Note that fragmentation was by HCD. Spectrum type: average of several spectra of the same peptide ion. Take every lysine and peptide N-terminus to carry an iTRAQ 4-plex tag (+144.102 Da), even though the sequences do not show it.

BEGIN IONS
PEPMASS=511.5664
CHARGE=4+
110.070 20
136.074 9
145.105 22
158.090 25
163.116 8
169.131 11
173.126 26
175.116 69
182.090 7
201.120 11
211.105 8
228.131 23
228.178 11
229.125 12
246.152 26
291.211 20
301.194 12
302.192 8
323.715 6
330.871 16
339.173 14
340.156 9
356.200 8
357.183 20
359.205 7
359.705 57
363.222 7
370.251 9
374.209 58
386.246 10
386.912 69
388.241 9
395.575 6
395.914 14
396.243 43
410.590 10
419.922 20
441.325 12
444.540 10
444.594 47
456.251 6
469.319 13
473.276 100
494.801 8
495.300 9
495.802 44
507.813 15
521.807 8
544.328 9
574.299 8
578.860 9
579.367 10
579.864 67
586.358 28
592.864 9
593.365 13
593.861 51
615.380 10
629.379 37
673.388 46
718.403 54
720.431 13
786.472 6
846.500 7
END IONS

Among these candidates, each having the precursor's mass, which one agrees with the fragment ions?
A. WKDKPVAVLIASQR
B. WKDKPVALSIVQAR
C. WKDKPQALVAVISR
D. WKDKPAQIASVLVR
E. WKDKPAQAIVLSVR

B = WKDKPVALSIVQAR.

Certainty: confident
Annotation: 145.11 (intact tag) | 158.09 (y1-NH3) | 173.13 (internal-LS-CO) | 175.12 (y1) | 201.12 (internal-LS) | 228.13 (internal-VQ) | 229.13 (y2-NH3) | 246.15 (y2) | 302.19 (b2²⁺) | 330.87 (b4³⁺) | 356.20 (y3-H2O) | 357.18 (y3-NH3) | 359.71 (b3²⁺) | 363.22 (b5³⁺) | 370.25 (internal-KP) | 374.21 (y3) | 396.24 (b6³⁺) | 419.92 (b7³⁺) | 456.25 (y4-NH3) | 469.32 (internal-KPV) | 473.28 (y4) | 495.80 (b4²⁺) | 544.33 (b5²⁺) | 586.36 (y5) | 593.86 (b6²⁺) | 629.38 (b7²⁺) | 673.39 (y6) | 718.40 (b3) | 720.43 (b9-H2O²⁺) | 786.47 (y7)